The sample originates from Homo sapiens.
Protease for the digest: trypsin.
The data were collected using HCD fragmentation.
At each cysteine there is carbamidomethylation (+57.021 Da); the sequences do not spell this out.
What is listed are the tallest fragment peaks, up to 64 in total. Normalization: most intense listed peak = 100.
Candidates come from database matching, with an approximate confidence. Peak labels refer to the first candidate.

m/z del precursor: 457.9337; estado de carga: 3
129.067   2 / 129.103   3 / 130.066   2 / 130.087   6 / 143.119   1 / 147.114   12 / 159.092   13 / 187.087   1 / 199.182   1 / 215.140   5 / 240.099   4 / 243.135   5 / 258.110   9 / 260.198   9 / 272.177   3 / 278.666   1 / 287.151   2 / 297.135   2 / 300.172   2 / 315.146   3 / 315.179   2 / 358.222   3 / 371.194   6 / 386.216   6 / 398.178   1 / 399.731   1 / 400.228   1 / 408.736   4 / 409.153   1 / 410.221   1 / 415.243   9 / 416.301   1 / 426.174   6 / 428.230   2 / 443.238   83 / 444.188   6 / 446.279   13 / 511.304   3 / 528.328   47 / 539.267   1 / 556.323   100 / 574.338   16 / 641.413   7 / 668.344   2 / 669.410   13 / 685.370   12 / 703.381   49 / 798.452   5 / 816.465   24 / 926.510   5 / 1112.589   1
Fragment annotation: [(556.323, "b6"), (443.238, "b5"), (703.381, "y5"), (528.328, "a6"), (816.465, "y6"), (574.338, "y4"), (669.410, "b7"), (159.092, "immonium W"), (446.279, "y3"), (147.114, "y1"), (685.370, "y5-18"), (258.110, "EQ internal"), (415.243, "a5"), (260.198, "y2"), (641.413, "a7"), (444.188, "EQW internal"), (130.087, "y1-17"), (386.216, "b4"), (371.194, "LEQ internal"), (243.135, "LE internal"), (926.510, "b9"), (798.452, "b8"), (215.140, "LE-28 internal"), (408.736, "y6^2"), (240.099, "EQ-18 internal"), (129.103, "y1-18"), (272.177, "WL-28 internal"), (358.222, "a4"), (315.146, "QW internal"), (428.230, "QWL internal"), (315.179, "b3"), (287.151, "QW-28 internal"), (300.172, "WL internal"), (129.067, "AG internal"), (1112.589, "b10"), (278.666, "b6^2"), (399.731, "b8^2")]
Rank 1: RGTAGLLEQWLK
Match confidence: 99%
Modified residues: none | Formula: C62H102N18O17 | Calculated monoisotopic mass: 1370.7670 Da | Error: +8.9 ppm | Bonds covered: 9 of 11 | Protein match: Abasic site processing protein HMCES (HMCES, Q96FZ2) | Protein positions: 328-339 | Protein's organism: Homo sapiens